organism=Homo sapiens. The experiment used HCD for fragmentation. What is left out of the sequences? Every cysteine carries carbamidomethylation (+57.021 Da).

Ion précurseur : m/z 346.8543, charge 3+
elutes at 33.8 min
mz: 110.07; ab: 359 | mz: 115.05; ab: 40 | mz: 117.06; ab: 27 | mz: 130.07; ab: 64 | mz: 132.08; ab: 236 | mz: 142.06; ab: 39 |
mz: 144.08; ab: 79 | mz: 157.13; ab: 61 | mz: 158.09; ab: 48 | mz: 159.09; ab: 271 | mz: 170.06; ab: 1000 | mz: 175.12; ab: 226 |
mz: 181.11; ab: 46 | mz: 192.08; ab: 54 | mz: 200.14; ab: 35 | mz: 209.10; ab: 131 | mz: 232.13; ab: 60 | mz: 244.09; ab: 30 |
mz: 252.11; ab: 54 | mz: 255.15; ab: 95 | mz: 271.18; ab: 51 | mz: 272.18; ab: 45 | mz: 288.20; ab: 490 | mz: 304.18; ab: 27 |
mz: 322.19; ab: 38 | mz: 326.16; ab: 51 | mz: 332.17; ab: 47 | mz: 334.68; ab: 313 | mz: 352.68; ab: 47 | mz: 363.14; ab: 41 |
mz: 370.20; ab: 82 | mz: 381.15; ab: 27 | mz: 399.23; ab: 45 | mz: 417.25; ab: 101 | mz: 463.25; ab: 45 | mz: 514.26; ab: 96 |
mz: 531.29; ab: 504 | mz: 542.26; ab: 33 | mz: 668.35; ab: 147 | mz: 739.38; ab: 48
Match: WLAHNEIR, probability 99%
PTMs: none
Elemental formula: C47H71N15O12
Monoisotopic mass: 1037.5407 Da
Explained intensity: 61%
Bond coverage: 6 of 7
Species: Homo sapiens
Measured neutral mass: 1037.541 Da
Stretches of unproven order: W1-L2
Fragment assignments:
531.29: y4
288.20: y2
110.07: immonium H
334.68: y5^2
159.09: immonium W
175.12: y1
668.35: y5
209.10: AH internal
417.25: y3
514.26: y4-17
370.20: y6^2
252.11: HN internal
271.18: y2-17
739.38: y6
158.09: y1-17
181.11: AH-28 internal
272.18: a2
399.23: y3-18
363.14: HNE-18 internal
322.19: LAH internal
244.09: NE internal
381.15: HNE internal